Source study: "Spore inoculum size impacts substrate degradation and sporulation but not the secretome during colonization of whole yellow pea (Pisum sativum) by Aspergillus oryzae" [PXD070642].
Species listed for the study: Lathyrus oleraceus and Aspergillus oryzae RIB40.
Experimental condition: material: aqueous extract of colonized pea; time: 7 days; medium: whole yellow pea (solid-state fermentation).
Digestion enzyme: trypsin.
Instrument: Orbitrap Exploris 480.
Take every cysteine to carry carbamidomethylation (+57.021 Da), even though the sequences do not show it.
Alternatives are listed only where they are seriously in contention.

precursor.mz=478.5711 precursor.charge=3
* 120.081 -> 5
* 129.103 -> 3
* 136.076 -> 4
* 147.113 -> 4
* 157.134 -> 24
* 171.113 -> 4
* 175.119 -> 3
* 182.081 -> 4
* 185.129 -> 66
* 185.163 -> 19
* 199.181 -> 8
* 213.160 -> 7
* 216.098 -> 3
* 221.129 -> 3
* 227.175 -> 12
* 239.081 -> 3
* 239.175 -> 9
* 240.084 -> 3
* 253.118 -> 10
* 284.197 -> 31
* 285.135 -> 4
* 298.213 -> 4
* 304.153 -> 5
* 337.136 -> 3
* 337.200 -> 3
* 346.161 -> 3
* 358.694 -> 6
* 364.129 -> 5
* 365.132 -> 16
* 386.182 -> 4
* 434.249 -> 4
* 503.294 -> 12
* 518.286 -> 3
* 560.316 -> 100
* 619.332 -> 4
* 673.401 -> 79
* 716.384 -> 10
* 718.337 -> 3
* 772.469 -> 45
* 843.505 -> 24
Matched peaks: 716.384 = y6; 358.694 = y6++; 120.081 = imm F; 386.182 = b3; 619.332 = y5; 147.113 = y1; 518.286 = y4; 718.337 = b6; 221.129 = a2; 129.103 = y1-H2O
Top hit: TFHFGQPTELEK (90%)
Calculated mass: 1432.6987 Da | Error: -5.0 ppm | Intensity explained: 8% | Bond coverage: 5 of 11 | Source protein: Probable Xaa-Pro aminopeptidase P (ampp, Q2U7S5) | Residues: 464-475 | Order not fixed by the main ion series: T1-H3, F4-Q6, E9-E11